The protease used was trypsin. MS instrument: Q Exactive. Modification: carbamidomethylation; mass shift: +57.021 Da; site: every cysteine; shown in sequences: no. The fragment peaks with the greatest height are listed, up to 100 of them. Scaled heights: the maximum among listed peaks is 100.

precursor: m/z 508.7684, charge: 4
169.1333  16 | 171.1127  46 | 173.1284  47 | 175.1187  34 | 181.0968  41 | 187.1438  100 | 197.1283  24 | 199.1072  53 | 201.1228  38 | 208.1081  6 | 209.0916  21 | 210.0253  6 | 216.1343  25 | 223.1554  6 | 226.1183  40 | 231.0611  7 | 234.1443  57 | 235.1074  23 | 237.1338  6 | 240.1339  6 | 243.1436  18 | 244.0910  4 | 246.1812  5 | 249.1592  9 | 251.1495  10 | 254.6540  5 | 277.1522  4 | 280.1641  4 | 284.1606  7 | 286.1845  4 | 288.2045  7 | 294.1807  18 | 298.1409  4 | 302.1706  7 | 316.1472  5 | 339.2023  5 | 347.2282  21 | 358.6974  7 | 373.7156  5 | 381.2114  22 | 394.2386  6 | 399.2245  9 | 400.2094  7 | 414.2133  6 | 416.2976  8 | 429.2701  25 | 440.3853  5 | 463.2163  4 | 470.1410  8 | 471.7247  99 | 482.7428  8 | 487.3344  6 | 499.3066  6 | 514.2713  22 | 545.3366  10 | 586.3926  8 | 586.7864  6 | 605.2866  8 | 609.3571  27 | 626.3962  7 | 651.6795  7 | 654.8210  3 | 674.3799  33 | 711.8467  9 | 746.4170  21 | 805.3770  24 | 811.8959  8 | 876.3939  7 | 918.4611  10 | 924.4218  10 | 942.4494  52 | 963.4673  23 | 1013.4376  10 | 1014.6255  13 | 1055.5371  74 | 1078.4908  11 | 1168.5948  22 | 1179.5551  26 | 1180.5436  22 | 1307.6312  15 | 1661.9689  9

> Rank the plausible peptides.
VPTISINKTDGCHVYLSK - 0.99

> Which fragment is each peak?
a2+	169.1333
b2+	197.1283
y2-H2O+	216.1343
y2+	234.1443
b3-H2O+	280.1641
y3+	347.2282
y6++	373.7156
y5+	609.3571
y6+	746.4170
y16++	918.4611
y8+	963.4673
y9+	1078.4908
y10+	1179.5551
y11+	1307.6312